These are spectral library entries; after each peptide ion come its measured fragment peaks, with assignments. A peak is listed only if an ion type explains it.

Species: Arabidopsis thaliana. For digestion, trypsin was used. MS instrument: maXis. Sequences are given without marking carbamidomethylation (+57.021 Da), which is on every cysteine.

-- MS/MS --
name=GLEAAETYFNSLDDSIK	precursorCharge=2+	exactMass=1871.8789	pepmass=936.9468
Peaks
300.156 11.8 = b3
371.191 28.2 = b4
373.170 9.5 = int(AAET)
414.234 28.3 = a5
442.230 24.9 = b5
462.254 9.4 = y4
571.270 15.0 = b6
577.281 17.2 = y5
654.301 8.0 = b7-H2O
672.316 25.9 = b7
777.389 35.5 = y7
817.371 17.2 = b8-H2O
835.384 24.5 = b8
891.441 66.3 = y8
982.452 8.2 = b9
1020.490 12.9 = y9-H2O
1038.506 67.9 = y9
1201.571 61.6 = y10
1302.618 100.0 = y11
1413.643 12.5 = y12-H2O
1431.667 64.5 = y12
1502.698 34.1 = y13
Posterior probability: 99%

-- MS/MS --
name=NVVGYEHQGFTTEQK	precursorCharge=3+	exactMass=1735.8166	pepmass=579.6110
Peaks
214.119 27.3 = b2
257.159 17.7 = y2-H2O
258.144 37.5 = y2-NH3
266.124 13.4 = int(HQ)
267.107 17.5 = int(EH)
275.169 37.9 = y2
296.165 13.2 = b3-NH3
320.159 19.6 = int(VGY)
386.201 27.2 = y3-H2O
404.212 14.5 = y3
487.192 21.3 = int(GYEH)
505.263 21.8 = y4
538.258 40.2 = y9^2
602.782 31.6 = y10^2
606.313 28.6 = y5
644.301 13.2 = b6-H2O
684.315 31.9 = y11^2
712.822 54.8 = y12^2
713.318 83.1 = y12^2 13C
753.374 16.5 = y6
753.848 26.0 = y13-NH3^2
762.357 91.5 = y13^2
810.399 100.0 = y7
920.447 17.2 = y8-H2O
921.433 52.9 = y8-NH3
938.456 60.7 = y8
1075.518 20.4 = y9
Posterior probability: 99%